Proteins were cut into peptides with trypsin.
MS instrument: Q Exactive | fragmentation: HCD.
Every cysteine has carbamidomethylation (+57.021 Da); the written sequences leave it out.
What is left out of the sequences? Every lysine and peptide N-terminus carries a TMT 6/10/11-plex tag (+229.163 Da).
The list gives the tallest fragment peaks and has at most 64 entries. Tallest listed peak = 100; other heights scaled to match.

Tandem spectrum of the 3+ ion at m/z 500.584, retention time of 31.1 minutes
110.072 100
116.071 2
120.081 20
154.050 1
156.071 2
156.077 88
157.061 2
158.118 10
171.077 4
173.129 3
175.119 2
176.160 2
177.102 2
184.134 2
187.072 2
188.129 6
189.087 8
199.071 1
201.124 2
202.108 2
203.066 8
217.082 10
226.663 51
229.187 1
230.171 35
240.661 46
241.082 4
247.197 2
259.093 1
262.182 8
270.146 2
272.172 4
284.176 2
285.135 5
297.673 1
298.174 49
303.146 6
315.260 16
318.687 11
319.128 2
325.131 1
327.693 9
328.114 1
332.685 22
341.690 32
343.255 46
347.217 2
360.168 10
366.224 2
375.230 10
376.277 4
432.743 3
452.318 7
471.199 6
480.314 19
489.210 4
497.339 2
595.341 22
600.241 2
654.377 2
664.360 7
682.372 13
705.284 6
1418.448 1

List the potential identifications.
LHDSISEEGFH
Confidence: 0.99

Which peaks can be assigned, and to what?
imm(H) 110.07
imm(F) 120.08
y1 156.08
int(SI-CO) 173.13
int(EG) 187.07
int(SE-CO) 189.09
int(SE-H2O) 199.07
int(SI) 201.12
int(DS) 203.07
int(SE) 217.08
tag ion 230.17
b2 2+ 240.66
int(EE-H2O) 241.08
int(EE) 259.09
y2-H2O 285.14
b3 2+ 298.17
y2 303.15
a1 315.26
b4-H2O 2+ 332.69
b4 2+ 341.69
b1 343.26
y3 360.17
b6-H2O 2+ 432.74
a2 452.32
y4-H2O 471.20
b2 480.31
y4 489.21
b3 595.34
y5-H2O 600.24
a4 654.38
b4-H2O 664.36
b4 682.37
y6 705.28

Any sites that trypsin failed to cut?
Missed cleavages: none.

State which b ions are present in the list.
b1, b2, b3 and b4.

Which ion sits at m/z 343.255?
m/z 343.255 is assigned as b1, that is, the first residue (L), charge 1+.

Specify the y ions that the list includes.
y1, y2, y3, y4 and y6.